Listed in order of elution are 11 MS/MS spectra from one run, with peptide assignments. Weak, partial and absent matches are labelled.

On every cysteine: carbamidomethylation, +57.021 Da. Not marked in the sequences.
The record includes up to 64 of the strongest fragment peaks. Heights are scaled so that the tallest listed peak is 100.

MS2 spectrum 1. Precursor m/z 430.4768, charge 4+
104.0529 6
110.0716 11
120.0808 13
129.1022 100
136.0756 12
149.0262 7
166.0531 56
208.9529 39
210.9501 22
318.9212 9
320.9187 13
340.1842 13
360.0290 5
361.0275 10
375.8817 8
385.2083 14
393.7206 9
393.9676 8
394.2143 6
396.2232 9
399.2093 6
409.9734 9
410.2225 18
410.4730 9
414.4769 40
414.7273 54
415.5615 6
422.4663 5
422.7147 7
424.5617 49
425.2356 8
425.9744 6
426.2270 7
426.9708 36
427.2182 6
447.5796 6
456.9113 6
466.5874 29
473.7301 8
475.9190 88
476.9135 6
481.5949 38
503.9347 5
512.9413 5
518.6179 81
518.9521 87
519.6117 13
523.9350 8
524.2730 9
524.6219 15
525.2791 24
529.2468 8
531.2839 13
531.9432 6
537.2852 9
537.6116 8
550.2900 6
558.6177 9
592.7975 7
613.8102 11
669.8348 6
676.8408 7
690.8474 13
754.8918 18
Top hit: no reliable match

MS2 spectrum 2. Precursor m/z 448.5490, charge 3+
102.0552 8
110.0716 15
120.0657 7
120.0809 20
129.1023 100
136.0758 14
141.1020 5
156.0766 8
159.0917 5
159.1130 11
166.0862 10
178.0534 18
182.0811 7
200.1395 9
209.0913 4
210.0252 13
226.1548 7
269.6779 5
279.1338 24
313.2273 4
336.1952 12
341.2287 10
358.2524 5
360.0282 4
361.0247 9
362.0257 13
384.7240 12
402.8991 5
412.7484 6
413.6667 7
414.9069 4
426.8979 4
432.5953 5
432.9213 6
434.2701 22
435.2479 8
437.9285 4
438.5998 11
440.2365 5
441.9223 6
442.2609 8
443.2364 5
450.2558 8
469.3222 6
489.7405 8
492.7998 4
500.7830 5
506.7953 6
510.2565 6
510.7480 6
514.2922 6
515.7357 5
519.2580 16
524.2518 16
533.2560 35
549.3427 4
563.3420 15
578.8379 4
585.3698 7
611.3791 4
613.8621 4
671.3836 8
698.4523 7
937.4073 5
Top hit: no peptide assigned

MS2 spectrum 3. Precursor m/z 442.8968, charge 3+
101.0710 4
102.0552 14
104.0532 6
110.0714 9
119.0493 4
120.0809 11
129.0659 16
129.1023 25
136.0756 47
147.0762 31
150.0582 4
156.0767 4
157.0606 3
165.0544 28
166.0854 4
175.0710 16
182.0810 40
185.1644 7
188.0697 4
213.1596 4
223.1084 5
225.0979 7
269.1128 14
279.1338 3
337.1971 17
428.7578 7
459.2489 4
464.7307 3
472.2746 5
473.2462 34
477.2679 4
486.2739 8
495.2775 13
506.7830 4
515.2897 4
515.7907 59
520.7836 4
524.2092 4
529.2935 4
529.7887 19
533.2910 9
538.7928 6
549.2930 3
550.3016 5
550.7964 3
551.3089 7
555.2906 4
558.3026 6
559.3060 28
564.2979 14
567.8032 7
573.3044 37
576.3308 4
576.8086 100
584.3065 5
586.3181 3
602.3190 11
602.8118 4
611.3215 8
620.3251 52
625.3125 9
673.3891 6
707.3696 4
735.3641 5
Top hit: SSSSGRRLNISY
Certainty: 0.98
Alternative assignments: nothing close
Peak assignments: 576.8086 [y(10)^2+]; 620.3251 [y(11)^2+]; 136.0756 [imm Y]; 182.0810 [y(1)]; 573.3044 [b(11)^2+]; 473.2462 [b(9)^2+]; 147.0762 [a(2)]; 529.7887 [b(10)^2+]; 175.0710 [b(2)]; 269.1128 [y(2)]; 564.2979 [b(11)-H2O^2+]; 533.2910 [y(9)^2+]; 611.3215 [y(11)-H2O^2+]; 567.8032 [y(10)-H2O^2+]; 520.7836 [b(10)-H2O^2+]; 464.7307 [b(9)-NH3^2+]; 157.0606 [b(2)-H2O]

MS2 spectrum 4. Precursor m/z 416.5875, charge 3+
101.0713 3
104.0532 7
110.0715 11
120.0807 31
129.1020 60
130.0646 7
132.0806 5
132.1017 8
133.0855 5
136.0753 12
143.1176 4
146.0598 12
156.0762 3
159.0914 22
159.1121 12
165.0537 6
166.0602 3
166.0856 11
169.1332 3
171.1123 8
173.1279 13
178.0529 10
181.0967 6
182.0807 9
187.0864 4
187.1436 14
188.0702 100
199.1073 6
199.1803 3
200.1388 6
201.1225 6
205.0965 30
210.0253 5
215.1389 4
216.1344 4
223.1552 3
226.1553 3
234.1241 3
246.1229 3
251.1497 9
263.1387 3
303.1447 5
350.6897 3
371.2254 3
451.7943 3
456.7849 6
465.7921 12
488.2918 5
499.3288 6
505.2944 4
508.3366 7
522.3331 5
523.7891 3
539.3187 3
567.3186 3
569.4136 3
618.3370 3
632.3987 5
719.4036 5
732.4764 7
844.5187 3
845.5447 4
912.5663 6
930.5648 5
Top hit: AKKKIYPTIW
Certainty: 0.90
Alternative assignments: nothing close
Peak assignments: 205.0965 [y(1)]; 159.0914 [imm W]; 136.0753 [imm Y]; 465.7921 [b(8)^2+]; 732.4764 [b(6)]; 200.1388 [b(2)]; 456.7849 [b(8)-H2O^2+]; 912.5663 [b(8)-H2O]; 522.3331 [b(9)^2+]; 930.5648 [b(8)]; 187.0864 [y(1)-H2O]; 569.4136 [b(5)]

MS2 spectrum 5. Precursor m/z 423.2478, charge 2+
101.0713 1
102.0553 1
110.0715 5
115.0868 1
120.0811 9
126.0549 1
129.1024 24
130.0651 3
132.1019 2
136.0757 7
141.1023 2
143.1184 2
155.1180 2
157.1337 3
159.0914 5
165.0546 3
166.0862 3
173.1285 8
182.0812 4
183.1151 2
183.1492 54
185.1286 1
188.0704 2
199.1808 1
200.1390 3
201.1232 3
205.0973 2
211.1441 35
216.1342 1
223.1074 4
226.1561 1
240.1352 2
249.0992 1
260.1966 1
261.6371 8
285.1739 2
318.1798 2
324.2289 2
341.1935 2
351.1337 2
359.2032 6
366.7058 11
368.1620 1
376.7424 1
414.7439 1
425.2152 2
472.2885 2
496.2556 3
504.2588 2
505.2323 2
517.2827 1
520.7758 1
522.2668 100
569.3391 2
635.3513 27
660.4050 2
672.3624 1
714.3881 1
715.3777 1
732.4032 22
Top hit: LPLPSRY
Certainty: 0.90
Alternative assignments: nothing close
Peak assignments: 522.2668 [y(4)]; 183.1492 [a(2)]; 211.1441 [b(2)]; 635.3513 [y(5)]; 732.4032 [y(6)]; 366.7058 [y(6)^2+]; 261.6371 [y(4)^2+]; 136.0757 [imm Y]; 182.0812 [y(1)]; 341.1935 [internal PSR]; 324.2289 [b(3)]; 318.1798 [y(5)^2+]; 425.2152 [y(3)]; 504.2588 [y(4)-H2O]; 714.3881 [y(6)-H2O]; 715.3777 [y(6)-NH3]

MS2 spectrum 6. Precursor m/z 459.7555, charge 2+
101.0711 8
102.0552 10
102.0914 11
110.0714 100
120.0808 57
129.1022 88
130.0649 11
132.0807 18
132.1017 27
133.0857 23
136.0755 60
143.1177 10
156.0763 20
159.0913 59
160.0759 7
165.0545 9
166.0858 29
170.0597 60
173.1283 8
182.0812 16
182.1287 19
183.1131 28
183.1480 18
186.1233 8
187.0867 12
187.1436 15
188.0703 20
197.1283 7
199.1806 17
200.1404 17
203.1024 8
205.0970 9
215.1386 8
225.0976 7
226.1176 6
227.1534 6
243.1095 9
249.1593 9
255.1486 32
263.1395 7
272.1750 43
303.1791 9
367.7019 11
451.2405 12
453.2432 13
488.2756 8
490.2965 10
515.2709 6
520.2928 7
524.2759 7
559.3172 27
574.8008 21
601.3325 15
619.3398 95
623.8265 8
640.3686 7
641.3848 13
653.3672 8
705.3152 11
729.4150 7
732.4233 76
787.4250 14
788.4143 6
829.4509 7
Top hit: WIERTTL
Certainty: 0.90
Alternative assignments: nothing close
Peak assignments: 619.3398 [y(5)]; 732.4233 [y(6)]; 159.0913 [imm W]; 272.1750 [a(2)]; 132.1017 [y(1)]; 601.3325 [y(5)-H2O]; 451.2405 [p-NH3^2+]; 102.0552 [imm E]; 490.2965 [y(4)]; 215.1386 [y(2)-H2O]

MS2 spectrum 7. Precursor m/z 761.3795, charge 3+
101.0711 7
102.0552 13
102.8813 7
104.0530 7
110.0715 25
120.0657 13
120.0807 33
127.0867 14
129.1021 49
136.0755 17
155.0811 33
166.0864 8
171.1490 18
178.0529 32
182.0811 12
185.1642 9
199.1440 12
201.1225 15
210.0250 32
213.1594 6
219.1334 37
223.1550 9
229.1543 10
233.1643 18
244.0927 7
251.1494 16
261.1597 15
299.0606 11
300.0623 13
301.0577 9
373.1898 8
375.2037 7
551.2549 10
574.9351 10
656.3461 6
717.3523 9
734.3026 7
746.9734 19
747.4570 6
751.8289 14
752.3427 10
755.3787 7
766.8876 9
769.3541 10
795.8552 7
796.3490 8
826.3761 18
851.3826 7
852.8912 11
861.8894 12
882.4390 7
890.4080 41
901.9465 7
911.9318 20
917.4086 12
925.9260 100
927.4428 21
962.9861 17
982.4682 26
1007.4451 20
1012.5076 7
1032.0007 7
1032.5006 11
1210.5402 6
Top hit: not identified

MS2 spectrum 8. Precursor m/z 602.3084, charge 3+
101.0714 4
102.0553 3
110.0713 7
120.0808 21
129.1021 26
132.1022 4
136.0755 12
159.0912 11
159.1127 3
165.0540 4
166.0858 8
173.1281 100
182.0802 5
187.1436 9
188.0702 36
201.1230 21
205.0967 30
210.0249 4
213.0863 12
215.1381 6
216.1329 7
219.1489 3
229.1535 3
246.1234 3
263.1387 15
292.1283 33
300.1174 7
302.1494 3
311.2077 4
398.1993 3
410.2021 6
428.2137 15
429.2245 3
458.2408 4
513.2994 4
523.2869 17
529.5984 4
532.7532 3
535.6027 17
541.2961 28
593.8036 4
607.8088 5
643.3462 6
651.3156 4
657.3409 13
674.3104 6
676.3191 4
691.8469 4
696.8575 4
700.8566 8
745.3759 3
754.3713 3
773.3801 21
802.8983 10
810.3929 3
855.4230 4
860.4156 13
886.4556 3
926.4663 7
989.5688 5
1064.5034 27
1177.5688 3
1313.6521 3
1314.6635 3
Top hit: SLPDSKLPGDKEFVSW
Certainty: 0.99
Alternative assignments: nothing close
Peak assignments: 173.1281 [a(2)]; 292.1283 [y(2)]; 205.0967 [y(1)]; 541.2961 [internal PDSKL]; 1064.5034 [y(9)]; 120.0808 [imm F]; 201.1230 [b(2)]; 535.6027 [y(14)^3+]; 428.2137 [internal PDSK]; 213.0863 [internal PD]; 159.0912 [imm W]; 802.8983 [y(14)^2+]; 216.1329 [internal SK]; 300.1174 [internal PDS]; 674.3104 [internal PGDKEF]; 696.8575 [y(12)^2+]; 745.3759 [y(13)-H2O^2+]; 398.1993 [y(6)^2+]; 754.3713 [y(13)^2+]; 532.7532 [y(9)^2+]; 102.0553 [imm E]

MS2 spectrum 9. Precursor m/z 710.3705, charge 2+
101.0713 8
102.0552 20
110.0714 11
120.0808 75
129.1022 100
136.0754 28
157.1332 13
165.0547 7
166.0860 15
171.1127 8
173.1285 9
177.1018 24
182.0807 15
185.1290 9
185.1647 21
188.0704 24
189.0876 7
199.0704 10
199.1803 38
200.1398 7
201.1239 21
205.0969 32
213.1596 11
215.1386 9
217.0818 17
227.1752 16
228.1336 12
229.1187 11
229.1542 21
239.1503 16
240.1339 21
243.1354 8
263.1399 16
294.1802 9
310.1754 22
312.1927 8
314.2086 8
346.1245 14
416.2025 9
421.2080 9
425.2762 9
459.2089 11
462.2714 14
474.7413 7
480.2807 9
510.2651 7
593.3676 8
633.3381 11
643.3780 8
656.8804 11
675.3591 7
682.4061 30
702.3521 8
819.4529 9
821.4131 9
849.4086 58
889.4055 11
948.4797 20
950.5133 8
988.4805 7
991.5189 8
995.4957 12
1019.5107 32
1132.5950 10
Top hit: KDPPYFTVLPGW
Certainty: 0.45
Alternative assignments: nothing close
Peak assignments: 120.0808 [imm F]; 849.4086 [b(7)]; 205.0969 [y(1)]; 136.0754 [imm Y]; 948.4797 [b(8)]; 421.2080 [b(4)-NH3]; 819.4529 [y(7)]; 416.2025 [b(7)-H2O^2+]; 821.4131 [a(7)]; 314.2086 [internal TVL]; 474.7413 [b(8)^2+]
Another precursor seems to contribute: RAYLESEVAISEELVQKY [z=3] - 182.0807 [y(1)]; 310.1754 [y(2)]; 633.3381 [b(5)]; 995.4957 [y(8)]; 1019.5107 [b(9)]; 1132.5950 [b(10)]

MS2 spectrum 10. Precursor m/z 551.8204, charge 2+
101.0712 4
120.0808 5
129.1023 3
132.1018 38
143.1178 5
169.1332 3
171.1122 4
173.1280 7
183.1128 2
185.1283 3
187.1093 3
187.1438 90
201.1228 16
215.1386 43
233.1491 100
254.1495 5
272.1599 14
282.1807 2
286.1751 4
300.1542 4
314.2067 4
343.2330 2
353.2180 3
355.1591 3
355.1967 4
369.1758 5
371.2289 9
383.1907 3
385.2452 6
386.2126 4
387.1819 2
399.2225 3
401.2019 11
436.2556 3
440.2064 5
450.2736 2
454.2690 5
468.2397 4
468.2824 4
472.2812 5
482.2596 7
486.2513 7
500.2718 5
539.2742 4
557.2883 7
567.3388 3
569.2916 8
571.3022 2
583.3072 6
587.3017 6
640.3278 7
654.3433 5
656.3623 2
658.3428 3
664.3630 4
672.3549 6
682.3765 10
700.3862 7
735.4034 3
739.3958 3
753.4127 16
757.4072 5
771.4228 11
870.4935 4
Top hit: TLADVSLAVTL
Certainty: 0.99
Alternative assignments: nothing close
Peak assignments: 233.1491 [y(2)]; 187.1438 [a(2)]; 215.1386 [b(2)]; 132.1018 [y(1)]; 201.1228 [internal SL]; 753.4127 [b(8)-H2O]; 272.1599 [internal SLA]; 771.4228 [b(8)]; 401.2019 [b(4)]; 682.3765 [b(7)-H2O]; 371.2289 [internal VSLA]; 569.2916 [b(6)-H2O]; 173.1280 [internal SL-CO]; 482.2596 [b(5)-H2O]; 700.3862 [b(7)]; 385.2452 [y(4)-H2O]; 587.3017 [b(6)]; 500.2718 [b(5)]; 143.1178 [internal AV-CO]; 254.1495 [internal SLA-H2O]; 314.2067 [y(3)-H2O]; 171.1122 [internal AV]; 286.1751 [b(3)]; 300.1542 [internal LAD]; 870.4935 [b(9)]; 383.1907 [b(4)-H2O]; 399.2225 [internal LADV]; 187.1093 [internal VS]; 185.1283 [internal LA]; 183.1128 [internal SL-H2O]

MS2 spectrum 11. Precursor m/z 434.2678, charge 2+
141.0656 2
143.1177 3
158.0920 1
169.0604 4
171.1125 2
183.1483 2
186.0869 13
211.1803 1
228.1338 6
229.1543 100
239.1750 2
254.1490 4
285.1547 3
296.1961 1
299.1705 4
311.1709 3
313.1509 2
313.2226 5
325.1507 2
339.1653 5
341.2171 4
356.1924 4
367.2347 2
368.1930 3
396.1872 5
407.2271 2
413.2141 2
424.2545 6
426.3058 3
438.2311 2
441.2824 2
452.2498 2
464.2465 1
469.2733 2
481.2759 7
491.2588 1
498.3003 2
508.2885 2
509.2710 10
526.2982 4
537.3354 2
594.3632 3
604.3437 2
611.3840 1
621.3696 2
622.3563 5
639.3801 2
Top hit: ANLGIGIPL
Certainty: 0.90
Alternative assignments: nothing close
Peak assignments: 229.1543 [y(2)]; 186.0869 [b(2)]; 509.2710 [b(6)-NH3]; 228.1338 [internal NL]; 339.1653 [b(4)-NH3]; 622.3563 [b(7)-NH3]; 341.2171 [internal LGIG]; 169.0604 [b(2)-NH3]; 526.2982 [b(6)]; 356.1924 [b(4)]; 299.1705 [b(3)]; 143.1177 [internal LG-CO]; 285.1547 [internal NLG]; 498.3003 [a(6)]; 171.1125 [internal LG]; 452.2498 [b(5)-NH3]; 441.2824 [a(5)]; 469.2733 [b(5)]; 621.3696 [b(7)-H2O]; 508.2885 [b(6)-H2O]; 639.3801 [b(7)]; 611.3840 [a(7)]; 158.0920 [a(2)]

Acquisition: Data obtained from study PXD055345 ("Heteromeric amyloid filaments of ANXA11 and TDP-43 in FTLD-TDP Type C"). The sample under study is from Homo sapiens. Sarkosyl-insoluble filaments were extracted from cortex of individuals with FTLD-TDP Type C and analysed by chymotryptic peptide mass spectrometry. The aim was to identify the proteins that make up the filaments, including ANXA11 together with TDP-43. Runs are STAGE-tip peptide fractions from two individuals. Sarkosyl-insoluble filaments, HFIP disassembly, urea, reduction/alkylation, chymotrypsin digestion, STAGE-tip fractionation (5-60% MeCN), nanoLC C18, Q Exactive Plus, DDA top15. Conditions of this sample: material: prefrontal cortex, sarkosyl-insoluble filament extract; clinical group: FTLD-TDP type C; extract: sarkosyl-insoluble, chymotrypsin digest; fraction: 4. Protease: chymotrypsin. Acquisition: HCD on Q Exactive Plus.